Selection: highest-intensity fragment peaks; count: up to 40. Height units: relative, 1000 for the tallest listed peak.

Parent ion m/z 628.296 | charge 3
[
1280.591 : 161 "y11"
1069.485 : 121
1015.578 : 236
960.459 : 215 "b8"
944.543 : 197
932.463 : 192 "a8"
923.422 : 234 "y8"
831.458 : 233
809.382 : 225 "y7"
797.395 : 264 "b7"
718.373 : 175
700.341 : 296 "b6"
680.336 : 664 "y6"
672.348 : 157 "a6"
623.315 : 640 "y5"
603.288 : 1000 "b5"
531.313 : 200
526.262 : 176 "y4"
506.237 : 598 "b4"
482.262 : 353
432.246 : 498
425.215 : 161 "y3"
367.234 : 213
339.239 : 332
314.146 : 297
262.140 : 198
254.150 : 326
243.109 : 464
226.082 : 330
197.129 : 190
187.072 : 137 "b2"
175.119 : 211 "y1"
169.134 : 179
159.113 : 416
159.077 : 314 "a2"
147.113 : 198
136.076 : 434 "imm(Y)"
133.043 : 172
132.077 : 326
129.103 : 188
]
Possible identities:
1. DAYRPPPYNEGPTSYR 0.99
Modified residues: none
Calculated monoisotopic mass: 1881.8646 Da
Share of listed intensity explained: 51%
Residues whose order the peaks leave open: D1-A2, Y3-R4, S14-Y15

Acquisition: The study covers Spodoptera frugiperda and Trichoplusia ni. Proteolysis was carried out with trypsin. The software merged each recognised isotope cluster into one peak at charge 1.